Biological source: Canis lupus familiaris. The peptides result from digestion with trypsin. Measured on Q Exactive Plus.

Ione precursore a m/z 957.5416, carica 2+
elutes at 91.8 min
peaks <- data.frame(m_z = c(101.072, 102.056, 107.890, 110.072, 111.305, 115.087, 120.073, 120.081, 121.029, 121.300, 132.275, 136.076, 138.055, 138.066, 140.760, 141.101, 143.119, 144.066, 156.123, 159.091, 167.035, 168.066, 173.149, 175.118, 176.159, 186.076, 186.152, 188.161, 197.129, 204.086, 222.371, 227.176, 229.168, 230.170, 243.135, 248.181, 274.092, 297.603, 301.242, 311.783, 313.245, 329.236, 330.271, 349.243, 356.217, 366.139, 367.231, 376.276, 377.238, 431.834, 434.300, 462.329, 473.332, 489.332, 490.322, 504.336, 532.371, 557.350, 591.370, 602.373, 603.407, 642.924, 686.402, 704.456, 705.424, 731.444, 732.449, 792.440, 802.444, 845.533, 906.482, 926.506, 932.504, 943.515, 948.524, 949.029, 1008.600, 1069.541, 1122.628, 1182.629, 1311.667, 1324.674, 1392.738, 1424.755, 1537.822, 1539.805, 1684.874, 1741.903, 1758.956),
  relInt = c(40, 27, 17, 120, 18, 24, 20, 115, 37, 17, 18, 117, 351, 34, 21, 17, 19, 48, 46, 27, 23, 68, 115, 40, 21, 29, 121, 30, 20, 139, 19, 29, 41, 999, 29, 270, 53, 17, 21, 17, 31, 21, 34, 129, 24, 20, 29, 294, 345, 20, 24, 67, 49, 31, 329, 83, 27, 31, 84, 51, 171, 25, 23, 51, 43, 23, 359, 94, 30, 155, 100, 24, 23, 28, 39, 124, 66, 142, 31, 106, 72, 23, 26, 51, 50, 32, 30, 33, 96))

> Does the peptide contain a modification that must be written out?
Yes, the peptide carries a TMT 6/10/11-plex tag on the N-terminus and a TMT 6/10/11-plex tag on K12.

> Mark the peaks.
mz,ion
376.276,y1+
504.336,y2+
591.370,y3+
792.440,y5+
906.482,y6+
1069.541,y7+
1182.629,y8+
1311.667,y9+
1424.755,y10+
1537.822,y11+
377.238,b1+
490.322,b2+
603.407,b3+
732.449,b4+
845.533,b5+
1008.600,b6+
1122.628,b7+
1392.738,b10-H2O+
349.243,a1+
462.329,a2+
704.456,a4+
948.524,precursor-H2O++
949.029,precursor-NH3++
227.176,internal LL
243.135,internal LE
356.217,internal LLE
101.072,imm. Q
102.056,imm. E
120.081,imm. F
136.076,imm. Y
230.170,tag ion

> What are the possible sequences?
[TMT6plex]-FLLEIYNSNSQK[TMT6plex]
Posterior probability: 99%
Runners-up: none

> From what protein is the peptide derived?
Fibrinogen gamma chain (FGG, A0A8P0TNR1), residues 135 to 146.

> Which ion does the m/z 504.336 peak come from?
m/z 504.336 is assigned as y2+, that is, the last 2 residues (QK), charge 1+.